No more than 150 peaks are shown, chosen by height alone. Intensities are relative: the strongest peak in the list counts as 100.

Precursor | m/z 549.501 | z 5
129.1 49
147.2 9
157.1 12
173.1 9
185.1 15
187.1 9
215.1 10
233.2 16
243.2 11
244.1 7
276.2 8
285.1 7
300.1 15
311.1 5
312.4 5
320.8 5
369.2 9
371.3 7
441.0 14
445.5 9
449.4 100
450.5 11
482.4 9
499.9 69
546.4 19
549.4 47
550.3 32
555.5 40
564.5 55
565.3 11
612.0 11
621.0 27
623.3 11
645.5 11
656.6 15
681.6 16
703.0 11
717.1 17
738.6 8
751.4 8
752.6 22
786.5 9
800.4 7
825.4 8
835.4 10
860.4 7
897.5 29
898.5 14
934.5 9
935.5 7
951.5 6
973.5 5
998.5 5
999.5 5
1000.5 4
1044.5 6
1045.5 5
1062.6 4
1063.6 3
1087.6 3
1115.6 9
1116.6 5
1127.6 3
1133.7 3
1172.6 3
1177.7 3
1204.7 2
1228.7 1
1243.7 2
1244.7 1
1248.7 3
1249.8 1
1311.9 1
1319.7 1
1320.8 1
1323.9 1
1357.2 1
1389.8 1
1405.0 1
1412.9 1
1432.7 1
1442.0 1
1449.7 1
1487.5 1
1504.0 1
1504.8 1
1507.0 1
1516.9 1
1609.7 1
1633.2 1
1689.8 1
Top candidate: LFKPSFDVKDALAALETPGRPSQQK
Confidence: high, 99%
Formula: C124H199N33O37; Calculated mass: 2742.4705 Da; Bonds covered: 13 of 24; Protein match: DNA topoisomerase 2-binding protein 1 (TOPBP1, Q92547); Protein's organism: Homo sapiens; Residues whose order the peaks leave open: L1-D7, G19-Q24
Ion assignments:
mz,ion
449.4,y8++
499.9,y9++
564.5,y10++
129.1,y1-H2O
555.5,y16-H2O+++ or b5-H2O
897.5,y8
621.0,y11++
752.6,b14++
717.1,b13++
233.2,a2
681.6,b12++
656.6,y12++
898.5,y8 M+1
243.2,b2-H2O
835.4,b7
934.5,b8
147.2,y1
800.4,y7
371.3,b3-H2O
1044.5,b9-H2O
998.5,y9
1062.6,b9
1177.7,b10
1248.7,b11
1063.6,b9 M+1
1249.8,b11 M+1
1432.7,b13

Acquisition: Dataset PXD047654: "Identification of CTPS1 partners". Derived from Homo sapiens. Sample conditions: strain: HEK293T; material: cells; extract: GFP-Trap immunoprecipitate, on-bead tryptic digest. Protein cleavage by trypsin. Note that the data were acquired on Orbitrap Fusion with HCD fragmentation. Fragment masses are of low resolution, good to about 0.5 m/z.